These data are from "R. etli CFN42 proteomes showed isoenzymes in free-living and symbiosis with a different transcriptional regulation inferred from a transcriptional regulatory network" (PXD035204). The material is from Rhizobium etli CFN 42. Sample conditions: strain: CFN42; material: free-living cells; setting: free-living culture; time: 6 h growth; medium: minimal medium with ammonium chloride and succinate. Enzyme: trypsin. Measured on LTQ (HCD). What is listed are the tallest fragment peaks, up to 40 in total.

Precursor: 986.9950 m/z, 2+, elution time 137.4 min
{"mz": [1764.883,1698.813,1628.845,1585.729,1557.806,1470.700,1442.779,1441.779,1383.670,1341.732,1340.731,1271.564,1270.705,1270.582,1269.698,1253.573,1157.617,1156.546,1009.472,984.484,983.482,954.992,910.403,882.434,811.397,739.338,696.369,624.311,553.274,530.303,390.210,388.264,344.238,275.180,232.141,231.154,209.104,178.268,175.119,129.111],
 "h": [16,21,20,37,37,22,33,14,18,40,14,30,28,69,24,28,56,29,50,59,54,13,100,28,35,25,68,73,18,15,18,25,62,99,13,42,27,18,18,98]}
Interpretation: HAPVLTTPDGLYDEFAAR
Assignment confidence: probable, 90%
Bond coverage: 5 of 17
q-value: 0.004
Source protein: Transcription-repair-coupling factor (mfd, Q2K8F7)
Species: Rhizobium etli
Order taken from the database: H1-A2, P3-T7, D9-G10, L11-A17
Assigned peaks: 175.12 y1 | 209.10 b2 | 984.48 y8 | 1156.55 y10 | 1253.57 y11 | 1764.88 y16